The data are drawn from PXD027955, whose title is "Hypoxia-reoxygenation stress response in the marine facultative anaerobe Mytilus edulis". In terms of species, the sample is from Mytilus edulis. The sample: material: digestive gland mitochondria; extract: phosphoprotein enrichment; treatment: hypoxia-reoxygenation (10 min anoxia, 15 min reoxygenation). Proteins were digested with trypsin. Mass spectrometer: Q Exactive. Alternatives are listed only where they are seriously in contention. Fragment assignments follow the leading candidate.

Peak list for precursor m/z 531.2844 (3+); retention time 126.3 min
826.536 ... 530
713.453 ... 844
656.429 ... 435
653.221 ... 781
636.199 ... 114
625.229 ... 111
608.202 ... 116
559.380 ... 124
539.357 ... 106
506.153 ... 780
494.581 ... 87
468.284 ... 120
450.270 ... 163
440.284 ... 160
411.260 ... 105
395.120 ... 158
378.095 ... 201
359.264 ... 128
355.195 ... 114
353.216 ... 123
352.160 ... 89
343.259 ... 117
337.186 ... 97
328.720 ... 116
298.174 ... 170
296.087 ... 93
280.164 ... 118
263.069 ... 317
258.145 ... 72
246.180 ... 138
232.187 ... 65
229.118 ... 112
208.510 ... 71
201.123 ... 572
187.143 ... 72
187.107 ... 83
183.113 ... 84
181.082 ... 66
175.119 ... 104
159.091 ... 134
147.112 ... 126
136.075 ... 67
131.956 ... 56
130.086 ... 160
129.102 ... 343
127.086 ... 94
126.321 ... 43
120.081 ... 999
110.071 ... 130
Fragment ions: 120.08 imm(F), 129.10 y1-H2O, 130.09 y1-NH3, 147.11 y1, 183.11 internal SL-H2O, 201.12 internal SL, 246.18 y2, 263.07 b2, 280.16 internal PSL-H2O, 298.17 internal PSL, 328.72 y6^2, 355.20 internal IGPS, 359.26 y3, 378.10 b3, 411.26 internal PSLL, 506.15 b4, 559.38 y5, 625.23 a5, 636.20 b5-NH3, 653.22 b5, 656.43 y6, 713.45 y7, 826.54 y8
Proposed peptides: {"M(+15.99)DDQFLIGPSLLVK": 0.99}
Chemical formula: C72H118N16O22S
Monoisotopic mass: 1590.8327 Da
Precursor mass error: -0.9 ppm
Matched intensity: 74%
Bond coverage: 11 of 13
Protein match: Glucosidase II subunit alpha (MEDL_10364, A0A8S3QER1)
Residues: 713-726
Species: Mytilus edulis
Order taken from the database: M1-D2, S10-L11